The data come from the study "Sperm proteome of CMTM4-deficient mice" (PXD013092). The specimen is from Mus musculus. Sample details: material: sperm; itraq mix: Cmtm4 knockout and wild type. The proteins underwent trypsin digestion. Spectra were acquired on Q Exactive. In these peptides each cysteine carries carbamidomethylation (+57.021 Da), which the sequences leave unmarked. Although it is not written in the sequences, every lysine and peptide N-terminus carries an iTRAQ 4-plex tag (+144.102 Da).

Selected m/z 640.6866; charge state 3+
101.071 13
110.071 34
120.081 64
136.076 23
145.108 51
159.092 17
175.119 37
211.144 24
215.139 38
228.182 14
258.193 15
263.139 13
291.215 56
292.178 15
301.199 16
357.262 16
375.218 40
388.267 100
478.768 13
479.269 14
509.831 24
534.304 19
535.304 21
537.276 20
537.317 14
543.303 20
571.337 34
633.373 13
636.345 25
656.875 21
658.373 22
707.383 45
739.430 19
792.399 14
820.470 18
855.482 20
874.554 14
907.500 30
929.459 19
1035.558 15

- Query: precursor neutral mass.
  The m/z less the proton mass (1.00728), all multiplied by 3, is 1919.038 Da.

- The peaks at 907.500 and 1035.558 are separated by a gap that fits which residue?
  The gap amounts to 128.058; the matching residue is glutamine (Q) at residue mass 128.059.

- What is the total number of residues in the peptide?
  16 residues.

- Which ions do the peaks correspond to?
  y1 (175.119), y4 (537.276), y5 (636.345), y6 (707.383), y7 (820.470), y8 (907.500), y9 (1035.558), b2 (375.218), b4 (571.337), b5 (658.373), b6-H2O (739.430), immonium Q (101.071), immonium F (120.081), cleaved tag (145.108)

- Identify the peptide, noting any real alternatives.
  MVPVSVQQSLAVFSQR (99%)

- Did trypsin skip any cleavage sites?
  It has none.

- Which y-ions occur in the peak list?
  y1, y4, y5, y6, y7, y8 and y9.